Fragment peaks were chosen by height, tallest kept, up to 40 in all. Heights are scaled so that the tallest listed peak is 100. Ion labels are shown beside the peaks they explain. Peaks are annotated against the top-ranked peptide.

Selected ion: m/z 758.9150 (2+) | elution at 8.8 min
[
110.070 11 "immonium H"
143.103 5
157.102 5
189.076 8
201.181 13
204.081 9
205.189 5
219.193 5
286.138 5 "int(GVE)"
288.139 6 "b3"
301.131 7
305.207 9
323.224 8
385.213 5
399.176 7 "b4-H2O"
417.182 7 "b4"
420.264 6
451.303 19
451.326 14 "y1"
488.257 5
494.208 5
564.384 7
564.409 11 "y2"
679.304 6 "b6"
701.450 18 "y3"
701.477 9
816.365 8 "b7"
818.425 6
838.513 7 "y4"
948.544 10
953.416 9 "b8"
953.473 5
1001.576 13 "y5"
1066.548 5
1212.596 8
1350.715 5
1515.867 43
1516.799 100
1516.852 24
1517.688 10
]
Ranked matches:
#1 MGVEVYHHLK(itraq8) | 99%
Mods: an iTRAQ 8-plex tag on K10
Calculated mass: 1515.8175 Da
Mass error: -1.3 ppm
Matched intensity: 26%
Cleavages seen: 7 of 9
Measured neutral mass: 1515.815 Da
Residues the ladder does not order: M1-V3

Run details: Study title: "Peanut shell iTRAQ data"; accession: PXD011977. The sample material stems from Arachis hypogaea. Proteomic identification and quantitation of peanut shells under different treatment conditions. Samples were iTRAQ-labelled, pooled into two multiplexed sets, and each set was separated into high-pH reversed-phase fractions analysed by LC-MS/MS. Sample details: run type: fraction series; material: shell; extract: high-pH reversed-phase peptide fraction; itraq channels: mixed treatment conditions. Proteins were digested with trypsin. Mass spectrometer used: TripleTOF 5600.